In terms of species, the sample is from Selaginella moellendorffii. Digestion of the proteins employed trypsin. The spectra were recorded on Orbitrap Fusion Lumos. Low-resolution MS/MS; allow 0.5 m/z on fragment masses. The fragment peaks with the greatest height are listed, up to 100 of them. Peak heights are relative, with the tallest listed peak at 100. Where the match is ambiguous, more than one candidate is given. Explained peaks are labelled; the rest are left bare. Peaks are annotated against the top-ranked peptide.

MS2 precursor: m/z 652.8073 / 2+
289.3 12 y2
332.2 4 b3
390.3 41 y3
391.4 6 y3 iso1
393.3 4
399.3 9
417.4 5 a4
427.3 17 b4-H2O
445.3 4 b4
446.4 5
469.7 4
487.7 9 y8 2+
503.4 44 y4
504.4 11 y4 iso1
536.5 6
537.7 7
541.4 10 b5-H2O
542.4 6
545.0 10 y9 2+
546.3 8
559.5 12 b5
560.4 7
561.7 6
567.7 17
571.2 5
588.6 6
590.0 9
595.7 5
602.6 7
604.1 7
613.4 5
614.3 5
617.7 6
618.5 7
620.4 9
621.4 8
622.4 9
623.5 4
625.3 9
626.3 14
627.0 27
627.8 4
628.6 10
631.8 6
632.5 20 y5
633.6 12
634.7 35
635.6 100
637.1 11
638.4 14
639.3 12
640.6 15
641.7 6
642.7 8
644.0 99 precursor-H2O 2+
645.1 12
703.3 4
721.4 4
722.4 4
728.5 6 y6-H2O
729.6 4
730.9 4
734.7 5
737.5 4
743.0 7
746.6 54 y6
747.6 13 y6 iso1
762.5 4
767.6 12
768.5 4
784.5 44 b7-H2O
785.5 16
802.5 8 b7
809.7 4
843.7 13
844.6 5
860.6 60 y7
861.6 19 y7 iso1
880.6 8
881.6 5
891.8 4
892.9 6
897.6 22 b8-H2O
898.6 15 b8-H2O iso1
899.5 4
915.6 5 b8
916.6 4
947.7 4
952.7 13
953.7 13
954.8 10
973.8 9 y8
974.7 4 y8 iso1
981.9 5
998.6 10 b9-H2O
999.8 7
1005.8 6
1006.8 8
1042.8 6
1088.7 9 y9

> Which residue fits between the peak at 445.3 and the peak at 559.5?
It works out to 114.2, which fits asparagine (N) (residue mass 114.0).

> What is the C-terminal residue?
Arginine [R].

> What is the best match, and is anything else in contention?
#1 ESDLNNELTNR, probability 0.99

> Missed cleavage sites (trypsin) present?
Missed cleavages: none.